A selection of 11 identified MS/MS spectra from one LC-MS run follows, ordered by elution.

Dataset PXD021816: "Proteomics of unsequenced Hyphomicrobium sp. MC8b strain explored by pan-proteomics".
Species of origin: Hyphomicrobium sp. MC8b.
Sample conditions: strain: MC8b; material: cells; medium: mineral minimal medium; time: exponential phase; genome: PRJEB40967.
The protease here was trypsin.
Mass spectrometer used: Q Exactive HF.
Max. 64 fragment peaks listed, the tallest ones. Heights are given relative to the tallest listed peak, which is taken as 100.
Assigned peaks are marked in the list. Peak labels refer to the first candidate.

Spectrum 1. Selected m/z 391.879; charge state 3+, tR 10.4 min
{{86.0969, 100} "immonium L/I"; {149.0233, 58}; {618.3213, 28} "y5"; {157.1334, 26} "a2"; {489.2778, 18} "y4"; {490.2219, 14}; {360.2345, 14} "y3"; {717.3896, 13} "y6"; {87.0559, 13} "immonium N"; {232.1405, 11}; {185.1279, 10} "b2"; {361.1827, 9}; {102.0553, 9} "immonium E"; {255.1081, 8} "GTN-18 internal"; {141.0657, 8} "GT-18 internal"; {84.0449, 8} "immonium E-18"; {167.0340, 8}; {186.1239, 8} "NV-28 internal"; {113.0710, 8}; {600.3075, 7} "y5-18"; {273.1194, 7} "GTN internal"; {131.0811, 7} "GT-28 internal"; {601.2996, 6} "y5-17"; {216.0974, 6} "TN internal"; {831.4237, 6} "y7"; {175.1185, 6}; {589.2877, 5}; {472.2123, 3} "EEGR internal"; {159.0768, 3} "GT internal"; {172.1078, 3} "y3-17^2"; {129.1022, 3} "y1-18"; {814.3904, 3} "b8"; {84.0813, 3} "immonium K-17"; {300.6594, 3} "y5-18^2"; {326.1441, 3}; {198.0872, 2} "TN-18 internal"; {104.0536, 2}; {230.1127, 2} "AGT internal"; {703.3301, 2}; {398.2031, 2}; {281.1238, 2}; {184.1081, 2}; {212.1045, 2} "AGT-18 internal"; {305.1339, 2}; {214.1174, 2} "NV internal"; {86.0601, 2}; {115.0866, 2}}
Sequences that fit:
1. LAGTNVEEGRK 99%
Mods: none
Observed mass: 1172.615 Da

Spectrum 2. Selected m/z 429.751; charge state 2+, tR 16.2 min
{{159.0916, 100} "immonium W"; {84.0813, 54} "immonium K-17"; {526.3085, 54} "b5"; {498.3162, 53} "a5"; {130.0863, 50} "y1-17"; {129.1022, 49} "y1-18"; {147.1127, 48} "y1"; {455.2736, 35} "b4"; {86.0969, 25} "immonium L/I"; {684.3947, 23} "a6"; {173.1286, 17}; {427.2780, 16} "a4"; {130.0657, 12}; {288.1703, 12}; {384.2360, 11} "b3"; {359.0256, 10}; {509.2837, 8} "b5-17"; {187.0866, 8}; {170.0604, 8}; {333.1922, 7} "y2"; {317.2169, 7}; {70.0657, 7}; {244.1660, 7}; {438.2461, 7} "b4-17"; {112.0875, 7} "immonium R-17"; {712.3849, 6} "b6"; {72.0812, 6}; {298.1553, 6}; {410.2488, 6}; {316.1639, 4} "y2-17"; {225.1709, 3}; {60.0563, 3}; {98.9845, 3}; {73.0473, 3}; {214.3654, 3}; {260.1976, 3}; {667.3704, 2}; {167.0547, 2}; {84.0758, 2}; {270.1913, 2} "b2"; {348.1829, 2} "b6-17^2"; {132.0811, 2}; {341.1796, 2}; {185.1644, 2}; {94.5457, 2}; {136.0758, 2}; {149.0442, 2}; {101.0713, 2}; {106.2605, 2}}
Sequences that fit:
1. RLNAAWK 98%
Mods: none
Observed mass: 857.487 Da

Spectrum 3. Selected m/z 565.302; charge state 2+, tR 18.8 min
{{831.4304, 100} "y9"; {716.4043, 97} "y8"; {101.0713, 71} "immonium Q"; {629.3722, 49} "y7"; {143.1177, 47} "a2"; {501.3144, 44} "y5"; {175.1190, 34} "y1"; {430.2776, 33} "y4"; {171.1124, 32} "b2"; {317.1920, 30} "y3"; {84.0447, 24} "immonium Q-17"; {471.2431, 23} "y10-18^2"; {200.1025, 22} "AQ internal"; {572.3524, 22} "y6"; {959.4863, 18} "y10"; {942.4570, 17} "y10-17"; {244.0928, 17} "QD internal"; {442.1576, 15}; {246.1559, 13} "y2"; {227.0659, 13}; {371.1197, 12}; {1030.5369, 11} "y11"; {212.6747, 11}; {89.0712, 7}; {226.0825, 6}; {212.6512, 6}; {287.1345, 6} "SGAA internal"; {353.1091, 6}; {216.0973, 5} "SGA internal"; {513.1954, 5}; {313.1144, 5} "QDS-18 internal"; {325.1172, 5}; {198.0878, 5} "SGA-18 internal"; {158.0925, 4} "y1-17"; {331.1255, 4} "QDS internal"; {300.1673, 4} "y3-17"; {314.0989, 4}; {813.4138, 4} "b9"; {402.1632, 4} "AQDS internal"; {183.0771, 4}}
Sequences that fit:
1. VAQDSGAAIAAR 99%
Mods: none
Observed mass: 1128.589 Da

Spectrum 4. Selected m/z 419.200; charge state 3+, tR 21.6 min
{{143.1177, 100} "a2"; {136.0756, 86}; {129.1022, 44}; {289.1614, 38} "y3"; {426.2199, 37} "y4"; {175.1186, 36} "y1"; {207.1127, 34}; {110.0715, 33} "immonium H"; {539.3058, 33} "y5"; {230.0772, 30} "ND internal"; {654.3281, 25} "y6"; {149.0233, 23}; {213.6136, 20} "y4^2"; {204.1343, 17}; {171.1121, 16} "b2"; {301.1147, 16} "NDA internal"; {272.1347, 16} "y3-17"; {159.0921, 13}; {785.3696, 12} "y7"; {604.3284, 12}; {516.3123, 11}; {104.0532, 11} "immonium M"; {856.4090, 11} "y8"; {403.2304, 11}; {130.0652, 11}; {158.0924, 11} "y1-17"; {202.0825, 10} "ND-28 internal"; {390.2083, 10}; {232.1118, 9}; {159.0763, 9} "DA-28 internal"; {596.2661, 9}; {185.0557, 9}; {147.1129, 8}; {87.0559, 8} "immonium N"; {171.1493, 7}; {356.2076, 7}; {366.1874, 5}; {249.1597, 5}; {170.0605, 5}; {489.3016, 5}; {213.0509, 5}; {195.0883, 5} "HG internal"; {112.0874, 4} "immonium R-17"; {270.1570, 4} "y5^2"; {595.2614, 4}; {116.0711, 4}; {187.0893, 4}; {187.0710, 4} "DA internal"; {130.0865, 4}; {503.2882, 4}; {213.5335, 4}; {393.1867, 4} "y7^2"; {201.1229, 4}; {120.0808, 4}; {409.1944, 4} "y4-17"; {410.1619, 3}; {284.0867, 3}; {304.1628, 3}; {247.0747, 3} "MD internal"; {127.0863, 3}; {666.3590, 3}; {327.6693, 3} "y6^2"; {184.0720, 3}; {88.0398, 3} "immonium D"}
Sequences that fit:
1. AVNDAMDIHGGR 99%
Mods: none
Observed mass: 1254.578 Da

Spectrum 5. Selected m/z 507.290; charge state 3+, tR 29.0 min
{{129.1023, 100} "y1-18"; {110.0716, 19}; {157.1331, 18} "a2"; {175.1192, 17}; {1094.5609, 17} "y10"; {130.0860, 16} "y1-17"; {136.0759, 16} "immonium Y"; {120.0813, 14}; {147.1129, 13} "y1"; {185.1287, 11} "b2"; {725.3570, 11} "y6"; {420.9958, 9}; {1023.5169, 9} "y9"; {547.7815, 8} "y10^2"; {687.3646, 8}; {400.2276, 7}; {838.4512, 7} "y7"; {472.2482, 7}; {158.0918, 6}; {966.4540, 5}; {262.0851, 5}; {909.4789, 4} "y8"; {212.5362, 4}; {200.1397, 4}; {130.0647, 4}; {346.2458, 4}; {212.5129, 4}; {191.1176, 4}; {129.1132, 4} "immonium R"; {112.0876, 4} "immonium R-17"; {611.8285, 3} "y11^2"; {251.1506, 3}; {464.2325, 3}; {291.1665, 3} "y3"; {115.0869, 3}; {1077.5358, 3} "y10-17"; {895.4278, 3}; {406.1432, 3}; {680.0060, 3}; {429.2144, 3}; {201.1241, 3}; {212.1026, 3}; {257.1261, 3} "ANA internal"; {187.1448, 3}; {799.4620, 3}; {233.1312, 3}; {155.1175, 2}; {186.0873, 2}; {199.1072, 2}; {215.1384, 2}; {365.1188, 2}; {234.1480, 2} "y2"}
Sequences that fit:
1. LALKANALYRDGSK 99%
Mods: none
Observed mass: 1518.848 Da

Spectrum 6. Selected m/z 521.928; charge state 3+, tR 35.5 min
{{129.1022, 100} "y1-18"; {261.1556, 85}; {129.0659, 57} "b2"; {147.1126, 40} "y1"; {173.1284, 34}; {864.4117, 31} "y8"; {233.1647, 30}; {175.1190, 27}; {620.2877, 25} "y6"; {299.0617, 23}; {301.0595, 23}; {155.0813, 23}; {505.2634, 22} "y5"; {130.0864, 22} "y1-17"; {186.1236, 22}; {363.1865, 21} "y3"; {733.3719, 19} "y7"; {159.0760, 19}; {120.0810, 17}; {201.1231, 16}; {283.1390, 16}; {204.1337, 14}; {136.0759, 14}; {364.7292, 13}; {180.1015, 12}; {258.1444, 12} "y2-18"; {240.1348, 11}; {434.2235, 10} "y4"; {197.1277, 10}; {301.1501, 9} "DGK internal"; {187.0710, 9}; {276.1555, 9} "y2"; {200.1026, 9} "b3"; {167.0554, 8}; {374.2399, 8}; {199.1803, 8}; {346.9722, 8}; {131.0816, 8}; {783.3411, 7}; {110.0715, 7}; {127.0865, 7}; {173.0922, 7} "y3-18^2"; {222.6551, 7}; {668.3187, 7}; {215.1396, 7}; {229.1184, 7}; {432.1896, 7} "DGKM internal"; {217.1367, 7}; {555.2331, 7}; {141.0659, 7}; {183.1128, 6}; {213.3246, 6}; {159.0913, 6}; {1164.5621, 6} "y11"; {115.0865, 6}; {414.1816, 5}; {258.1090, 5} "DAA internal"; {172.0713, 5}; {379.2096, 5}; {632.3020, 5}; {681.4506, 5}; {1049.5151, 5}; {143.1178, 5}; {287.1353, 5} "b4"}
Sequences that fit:
1. GAASLDGKMIDAASEK 99%
Mods: none
Observed mass: 1562.762 Da

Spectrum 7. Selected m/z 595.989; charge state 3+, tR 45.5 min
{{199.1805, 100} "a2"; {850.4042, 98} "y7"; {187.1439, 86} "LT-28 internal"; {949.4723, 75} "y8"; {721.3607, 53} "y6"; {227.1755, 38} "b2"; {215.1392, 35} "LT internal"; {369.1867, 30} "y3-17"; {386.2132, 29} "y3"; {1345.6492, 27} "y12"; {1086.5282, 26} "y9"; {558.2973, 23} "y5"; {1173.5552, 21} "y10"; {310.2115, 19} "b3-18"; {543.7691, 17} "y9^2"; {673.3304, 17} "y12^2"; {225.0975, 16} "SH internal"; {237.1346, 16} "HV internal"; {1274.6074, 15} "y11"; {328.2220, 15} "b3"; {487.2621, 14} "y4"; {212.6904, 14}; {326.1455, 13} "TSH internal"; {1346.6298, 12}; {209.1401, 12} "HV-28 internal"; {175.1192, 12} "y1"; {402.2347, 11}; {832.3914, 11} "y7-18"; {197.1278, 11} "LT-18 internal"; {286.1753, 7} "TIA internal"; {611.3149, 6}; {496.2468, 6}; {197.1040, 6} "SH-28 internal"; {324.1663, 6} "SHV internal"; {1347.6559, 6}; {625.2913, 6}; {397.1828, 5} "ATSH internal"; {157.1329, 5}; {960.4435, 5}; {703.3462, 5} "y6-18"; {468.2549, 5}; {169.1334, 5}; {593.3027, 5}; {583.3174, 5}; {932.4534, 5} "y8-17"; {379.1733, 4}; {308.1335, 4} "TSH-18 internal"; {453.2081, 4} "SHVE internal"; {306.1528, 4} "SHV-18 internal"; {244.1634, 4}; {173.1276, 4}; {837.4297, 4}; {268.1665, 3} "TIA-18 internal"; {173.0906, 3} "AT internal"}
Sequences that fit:
1. ILTIATSHVEYATPNR 99%
Mods: none
Observed mass: 1784.945 Da

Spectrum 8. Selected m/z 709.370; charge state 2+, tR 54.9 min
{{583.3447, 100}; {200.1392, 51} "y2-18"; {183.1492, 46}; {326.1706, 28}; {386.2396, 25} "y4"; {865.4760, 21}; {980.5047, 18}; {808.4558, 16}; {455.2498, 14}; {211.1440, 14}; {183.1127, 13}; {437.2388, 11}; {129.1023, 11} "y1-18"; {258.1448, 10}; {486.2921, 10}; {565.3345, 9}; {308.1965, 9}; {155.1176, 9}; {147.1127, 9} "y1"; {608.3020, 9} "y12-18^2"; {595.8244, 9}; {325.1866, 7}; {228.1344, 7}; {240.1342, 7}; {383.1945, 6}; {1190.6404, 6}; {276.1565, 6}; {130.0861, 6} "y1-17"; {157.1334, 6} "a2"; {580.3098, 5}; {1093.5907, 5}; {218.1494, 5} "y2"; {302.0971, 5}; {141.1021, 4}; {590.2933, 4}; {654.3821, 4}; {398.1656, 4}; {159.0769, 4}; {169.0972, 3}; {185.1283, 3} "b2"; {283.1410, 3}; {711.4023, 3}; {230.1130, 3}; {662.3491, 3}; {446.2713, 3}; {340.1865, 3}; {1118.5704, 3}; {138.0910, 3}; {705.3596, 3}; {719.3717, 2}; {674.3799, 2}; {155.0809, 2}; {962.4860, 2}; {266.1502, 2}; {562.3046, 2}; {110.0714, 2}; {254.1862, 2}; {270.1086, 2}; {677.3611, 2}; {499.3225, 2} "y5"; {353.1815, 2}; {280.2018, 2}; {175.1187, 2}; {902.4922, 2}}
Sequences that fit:
1. IADDASQFAIPAAK 90%
Mods: none
Observed mass: 1416.725 Da

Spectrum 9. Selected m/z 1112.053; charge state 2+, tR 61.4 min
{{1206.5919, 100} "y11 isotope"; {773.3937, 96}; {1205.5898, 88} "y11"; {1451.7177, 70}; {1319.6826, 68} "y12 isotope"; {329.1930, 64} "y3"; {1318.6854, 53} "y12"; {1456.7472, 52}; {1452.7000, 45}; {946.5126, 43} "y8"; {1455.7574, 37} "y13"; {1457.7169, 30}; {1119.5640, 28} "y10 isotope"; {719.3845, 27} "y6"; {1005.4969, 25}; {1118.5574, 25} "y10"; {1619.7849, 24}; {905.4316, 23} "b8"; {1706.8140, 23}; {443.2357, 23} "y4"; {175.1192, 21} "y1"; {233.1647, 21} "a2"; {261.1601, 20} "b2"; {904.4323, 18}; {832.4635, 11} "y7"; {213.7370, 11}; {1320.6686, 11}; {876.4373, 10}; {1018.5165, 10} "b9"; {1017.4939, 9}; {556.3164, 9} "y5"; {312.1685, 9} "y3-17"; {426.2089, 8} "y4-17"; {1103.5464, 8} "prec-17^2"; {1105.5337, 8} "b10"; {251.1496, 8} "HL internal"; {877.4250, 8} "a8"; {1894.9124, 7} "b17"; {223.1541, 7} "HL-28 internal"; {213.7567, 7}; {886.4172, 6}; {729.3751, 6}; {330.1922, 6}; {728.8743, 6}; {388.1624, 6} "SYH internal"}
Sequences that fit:
1. FLAGESYHLSGDNIYLNPGR 90%
Mods: none
Observed mass: 2222.091 Da

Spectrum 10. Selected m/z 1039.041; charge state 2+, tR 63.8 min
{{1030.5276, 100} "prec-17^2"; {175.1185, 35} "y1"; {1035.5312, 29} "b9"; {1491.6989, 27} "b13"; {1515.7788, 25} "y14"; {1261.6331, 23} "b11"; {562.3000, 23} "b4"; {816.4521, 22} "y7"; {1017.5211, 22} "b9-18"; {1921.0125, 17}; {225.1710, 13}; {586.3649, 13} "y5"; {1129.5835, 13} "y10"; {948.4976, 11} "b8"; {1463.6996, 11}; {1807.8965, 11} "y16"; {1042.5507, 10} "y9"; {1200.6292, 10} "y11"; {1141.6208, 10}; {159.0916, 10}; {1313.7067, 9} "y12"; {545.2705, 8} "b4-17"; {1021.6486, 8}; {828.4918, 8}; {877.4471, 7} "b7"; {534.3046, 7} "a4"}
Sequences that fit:
1. RIYEAMLASPETEQLGLR 99%
Mods: none
Observed mass: 2076.067 Da

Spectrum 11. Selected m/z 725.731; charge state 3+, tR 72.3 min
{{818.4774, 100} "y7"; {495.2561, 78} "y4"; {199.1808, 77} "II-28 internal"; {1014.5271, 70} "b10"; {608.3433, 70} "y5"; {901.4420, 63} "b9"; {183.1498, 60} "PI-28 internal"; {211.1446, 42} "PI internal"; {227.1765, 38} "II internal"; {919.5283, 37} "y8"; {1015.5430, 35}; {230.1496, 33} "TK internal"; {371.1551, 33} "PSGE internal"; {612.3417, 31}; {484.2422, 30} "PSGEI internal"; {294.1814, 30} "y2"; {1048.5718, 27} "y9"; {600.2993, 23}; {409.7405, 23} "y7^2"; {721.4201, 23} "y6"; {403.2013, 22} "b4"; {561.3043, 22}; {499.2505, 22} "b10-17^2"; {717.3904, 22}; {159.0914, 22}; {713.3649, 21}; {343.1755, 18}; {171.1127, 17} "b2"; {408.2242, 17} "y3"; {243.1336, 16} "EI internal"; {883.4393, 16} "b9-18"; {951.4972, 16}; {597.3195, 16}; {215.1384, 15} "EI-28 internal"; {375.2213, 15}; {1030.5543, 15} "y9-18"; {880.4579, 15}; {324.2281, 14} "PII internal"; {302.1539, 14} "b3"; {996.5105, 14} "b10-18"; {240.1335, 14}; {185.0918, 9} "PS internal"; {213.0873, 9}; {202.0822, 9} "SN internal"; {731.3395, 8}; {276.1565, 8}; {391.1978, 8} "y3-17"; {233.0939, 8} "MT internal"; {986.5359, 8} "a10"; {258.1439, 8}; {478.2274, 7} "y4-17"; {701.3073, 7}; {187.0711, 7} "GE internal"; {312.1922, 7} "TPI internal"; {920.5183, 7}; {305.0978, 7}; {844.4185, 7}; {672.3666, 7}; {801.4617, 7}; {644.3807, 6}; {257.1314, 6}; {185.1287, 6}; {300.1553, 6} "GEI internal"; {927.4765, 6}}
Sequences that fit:
1. GLMTKPSGEIIETPIISNFK 99%
Mods: none
Observed mass: 2174.171 Da